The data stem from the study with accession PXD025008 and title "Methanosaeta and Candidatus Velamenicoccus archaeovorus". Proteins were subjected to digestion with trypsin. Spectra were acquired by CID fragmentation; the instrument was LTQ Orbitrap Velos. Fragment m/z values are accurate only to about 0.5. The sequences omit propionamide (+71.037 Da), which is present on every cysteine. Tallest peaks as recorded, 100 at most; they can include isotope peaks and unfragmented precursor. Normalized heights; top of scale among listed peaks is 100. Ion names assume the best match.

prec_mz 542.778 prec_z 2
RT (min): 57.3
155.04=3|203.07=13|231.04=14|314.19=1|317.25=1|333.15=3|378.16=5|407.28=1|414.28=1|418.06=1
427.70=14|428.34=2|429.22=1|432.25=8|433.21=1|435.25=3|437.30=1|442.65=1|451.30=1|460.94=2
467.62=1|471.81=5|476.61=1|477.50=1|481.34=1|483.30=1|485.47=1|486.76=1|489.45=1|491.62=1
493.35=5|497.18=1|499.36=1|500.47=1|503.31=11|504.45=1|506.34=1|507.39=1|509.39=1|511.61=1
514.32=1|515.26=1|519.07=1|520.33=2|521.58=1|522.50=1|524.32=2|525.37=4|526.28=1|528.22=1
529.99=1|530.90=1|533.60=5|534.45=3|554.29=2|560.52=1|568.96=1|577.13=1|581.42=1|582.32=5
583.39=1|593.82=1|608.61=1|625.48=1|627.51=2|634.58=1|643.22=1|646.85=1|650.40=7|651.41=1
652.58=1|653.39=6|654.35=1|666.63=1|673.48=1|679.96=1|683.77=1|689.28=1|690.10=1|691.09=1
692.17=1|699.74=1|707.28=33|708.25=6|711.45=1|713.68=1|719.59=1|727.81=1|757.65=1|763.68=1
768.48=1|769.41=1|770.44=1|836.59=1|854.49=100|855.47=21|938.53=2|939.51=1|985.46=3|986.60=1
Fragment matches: 432.25 is y4, 503.31 is y5, 650.40 is y6, 707.28 is y7, 854.49 is y8, 427.70 is y8²⁺, 985.46 is y9, 493.35 is y9²⁺, 231.04 is b2, 378.16 is b3, 435.25 is b4, 582.32 is b5, 653.39 is b6, 938.53 is b9, 203.07 is a2, 433.21 is y4 M+1, 504.45 is y5 M+1, 583.39 is b5 M+1, 651.41 is y6 M+1, 654.35 is b6 M+1, 708.25 is y7 M+1, 855.47 is y8 M+1, 939.51 is b9 M+1, 986.60 is y9 M+1
Ranked matches: {"VMFGFAN[Deamidated]GIK": 0.98}
Intensity explained: 76% | Cleavages seen: 7 of 9 | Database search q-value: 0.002 | Observed mass: 1083.541 Da | Residues whose order the peaks leave open: N7-I9